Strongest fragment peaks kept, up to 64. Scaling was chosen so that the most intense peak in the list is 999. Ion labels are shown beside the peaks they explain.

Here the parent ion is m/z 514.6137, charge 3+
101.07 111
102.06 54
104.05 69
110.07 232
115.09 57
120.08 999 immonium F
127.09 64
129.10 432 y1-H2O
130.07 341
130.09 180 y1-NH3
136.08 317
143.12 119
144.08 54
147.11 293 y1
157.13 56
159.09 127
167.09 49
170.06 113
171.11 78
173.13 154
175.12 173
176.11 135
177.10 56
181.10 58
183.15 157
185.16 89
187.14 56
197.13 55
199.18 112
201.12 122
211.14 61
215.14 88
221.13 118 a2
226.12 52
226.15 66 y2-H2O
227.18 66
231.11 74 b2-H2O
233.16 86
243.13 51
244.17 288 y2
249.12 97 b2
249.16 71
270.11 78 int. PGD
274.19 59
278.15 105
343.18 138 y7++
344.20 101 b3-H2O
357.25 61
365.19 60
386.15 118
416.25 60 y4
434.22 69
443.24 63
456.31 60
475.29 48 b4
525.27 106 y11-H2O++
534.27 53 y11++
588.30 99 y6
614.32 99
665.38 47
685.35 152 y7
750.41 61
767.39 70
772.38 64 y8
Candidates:
- FTLLPPTSPGDTAPK (very high)
PTMs: none
Elemental formula: C71H112N16O22
Calculated monoisotopic mass: 1540.8137 Da
Explained intensity: 44%
Species: Homo sapiens
Measured neutral mass: 1540.819 Da

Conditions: Sample origin: Homo sapiens. Experimental condition: material: liver tissue; method: LC-MS/MS, Q Exactive HF. Cleaved with trypsin. Ion dissociation was performed by HCD.